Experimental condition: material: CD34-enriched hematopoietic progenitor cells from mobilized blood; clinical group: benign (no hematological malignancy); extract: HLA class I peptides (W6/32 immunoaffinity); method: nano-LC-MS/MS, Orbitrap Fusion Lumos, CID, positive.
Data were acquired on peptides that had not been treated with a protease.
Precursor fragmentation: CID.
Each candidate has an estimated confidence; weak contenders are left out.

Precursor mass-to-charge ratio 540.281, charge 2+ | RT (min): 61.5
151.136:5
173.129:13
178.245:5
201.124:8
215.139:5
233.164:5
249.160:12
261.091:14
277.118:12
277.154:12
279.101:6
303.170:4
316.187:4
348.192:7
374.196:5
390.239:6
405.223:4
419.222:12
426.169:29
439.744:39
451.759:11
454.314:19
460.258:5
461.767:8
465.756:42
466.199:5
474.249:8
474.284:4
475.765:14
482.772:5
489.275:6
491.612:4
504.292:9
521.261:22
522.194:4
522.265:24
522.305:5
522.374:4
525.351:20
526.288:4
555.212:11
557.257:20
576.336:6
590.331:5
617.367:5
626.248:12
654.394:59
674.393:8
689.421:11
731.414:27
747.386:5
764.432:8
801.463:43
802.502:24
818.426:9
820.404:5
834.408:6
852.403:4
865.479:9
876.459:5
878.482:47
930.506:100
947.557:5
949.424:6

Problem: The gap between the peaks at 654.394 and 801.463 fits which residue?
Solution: Subtraction gives 147.069, which matches the residue mass of phenylalanine (F) (147.068).

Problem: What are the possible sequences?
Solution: {"ARILAEFEM": "almost certain, 99%"}

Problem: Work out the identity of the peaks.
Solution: 279.101 [y2+] | 426.169 [y3+] | 555.212 [y4+] | 626.248 [y5+] | 454.314 [b4+] | 525.351 [b5+] | 654.394 [b6+] | 801.463 [b7+] | 930.506 [b8+] | 465.756 [b8++] | 261.091 [y2-H2O+] | 834.408 [y7-H2O+] | 277.118 [EF internal]

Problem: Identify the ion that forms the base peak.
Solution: Identity of m/z 930.506: b8+ - the first 8 residues (ARILAEFE), charge 1+.

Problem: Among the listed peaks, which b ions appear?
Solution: b4, b5, b6, b7 and b8.